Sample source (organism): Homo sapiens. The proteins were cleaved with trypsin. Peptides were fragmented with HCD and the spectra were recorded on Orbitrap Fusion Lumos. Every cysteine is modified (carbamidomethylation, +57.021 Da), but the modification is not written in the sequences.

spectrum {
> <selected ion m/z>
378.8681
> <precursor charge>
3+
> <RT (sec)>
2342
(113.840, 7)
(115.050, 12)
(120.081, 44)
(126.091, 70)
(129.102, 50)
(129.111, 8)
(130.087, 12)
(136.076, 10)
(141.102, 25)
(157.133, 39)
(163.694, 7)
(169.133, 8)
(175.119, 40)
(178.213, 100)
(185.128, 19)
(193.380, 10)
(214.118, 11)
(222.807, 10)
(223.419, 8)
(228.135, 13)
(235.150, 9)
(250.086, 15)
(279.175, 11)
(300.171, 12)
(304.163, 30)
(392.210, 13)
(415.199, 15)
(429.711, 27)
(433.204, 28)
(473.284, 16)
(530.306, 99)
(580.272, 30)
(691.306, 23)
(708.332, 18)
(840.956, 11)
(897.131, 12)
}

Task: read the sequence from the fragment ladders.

Precursor record: m/z 378.8681 | charge 3+ | neutral mass 1133.582 Da.

y series, C-terminal end first, starting from the mass of water plus a proton (19.018):
y1 175.119: +156.101 = R
y2 304.163: +129.044 = E
y3 433.204: +129.041 = E
y4 580.272: +147.068 = F
y5 708.332: +128.060 = Q
The gap from the last y ion to the whole peptide (MH+) is 426.26, which corresponds to a gap, not read here

From these steps alone: (426.26 Da)QFEER.

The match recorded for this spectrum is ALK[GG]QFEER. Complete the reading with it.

ALK[GG] weighs 426.259, for the gap of 426.26.
Its calculated mass is 1133.583 Da, and the precursor gives 1133.582.

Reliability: 99%
Ion assignments: immonium F 120.081, a2 157.133, y1 175.119, b2 185.128, y2 304.163, y3 433.204, y4 580.272, y5-NH3 691.306, y5 708.332